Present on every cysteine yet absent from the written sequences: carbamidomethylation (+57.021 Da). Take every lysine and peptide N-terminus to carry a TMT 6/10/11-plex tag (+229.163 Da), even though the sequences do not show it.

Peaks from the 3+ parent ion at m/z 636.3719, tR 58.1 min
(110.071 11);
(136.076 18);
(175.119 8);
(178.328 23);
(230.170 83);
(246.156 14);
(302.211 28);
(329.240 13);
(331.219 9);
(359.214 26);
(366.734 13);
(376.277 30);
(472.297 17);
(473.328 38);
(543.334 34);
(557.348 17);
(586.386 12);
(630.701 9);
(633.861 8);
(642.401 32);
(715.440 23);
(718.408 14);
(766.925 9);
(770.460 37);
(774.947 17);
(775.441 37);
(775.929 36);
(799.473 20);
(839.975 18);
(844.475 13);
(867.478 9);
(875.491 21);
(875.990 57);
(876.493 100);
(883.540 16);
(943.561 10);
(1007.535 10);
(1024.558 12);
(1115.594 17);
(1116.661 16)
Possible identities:
  ELAVQIYEEARK | 99%
Modifications: only the fixed ones; Monoisotopic mass: 1906.0930 Da; Share of listed intensity explained: 48%; Cleavages seen: 9 of 11; Neutral mass: 1906.094 Da; Residues whose order the peaks leave open: Y7-E8, A10-R11
Fragment annotation:
136.076 immonium Y
230.170 tag ion
302.211 y3^2
331.219 a1
359.214 b1
366.734 y4^2
376.277 y1
472.297 b2
543.334 b3
586.386 y3-NH3
630.701 p-NH3^3
642.401 b4
715.440 y4-NH3
718.408 y10^2
770.460 b5
774.947 y11^2
844.475 y5-NH3
883.540 b6
1007.535 y6-NH3
1024.558 y6

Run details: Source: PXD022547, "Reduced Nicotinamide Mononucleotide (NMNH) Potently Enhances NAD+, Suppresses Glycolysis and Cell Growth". Organism(s): Homo sapiens. Sample details: material: cultured cells. Peptides were generated by digestion with trypsin. Measured on Orbitrap Fusion Lumos (HCD).